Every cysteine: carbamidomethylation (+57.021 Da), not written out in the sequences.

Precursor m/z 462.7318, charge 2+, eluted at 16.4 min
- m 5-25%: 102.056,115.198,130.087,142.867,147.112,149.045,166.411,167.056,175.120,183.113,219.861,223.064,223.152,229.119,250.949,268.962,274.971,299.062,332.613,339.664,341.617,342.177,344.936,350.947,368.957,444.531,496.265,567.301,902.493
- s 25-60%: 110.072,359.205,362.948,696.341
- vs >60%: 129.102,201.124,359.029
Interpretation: DLEAHPSR
Chance of being right: 0.99
Chemical formula: C38H61N13O14; Theoretical neutral mass: 923.4461 Da; Precursor mass error: +3.2 ppm; Intensity explained: 43%; Bond coverage: 5 of 7; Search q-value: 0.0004; Protein: DUF4015 domain-containing protein (HMPREF9195_00373, A0AA87NNQ7)
Peaks accounted for: 175.12 y1+, 359.21 y3+, 496.27 y4+, 567.30 y5+, 696.34 y6+, 229.12 b2+, 342.18 y3-NH3+, 201.12 a2+, 102.06 imm E, 110.07 imm H

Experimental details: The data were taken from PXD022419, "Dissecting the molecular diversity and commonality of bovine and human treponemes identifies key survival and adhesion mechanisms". Experimental condition: material: cell pellet. Protease: trypsin. Source instrument: Q Exactive.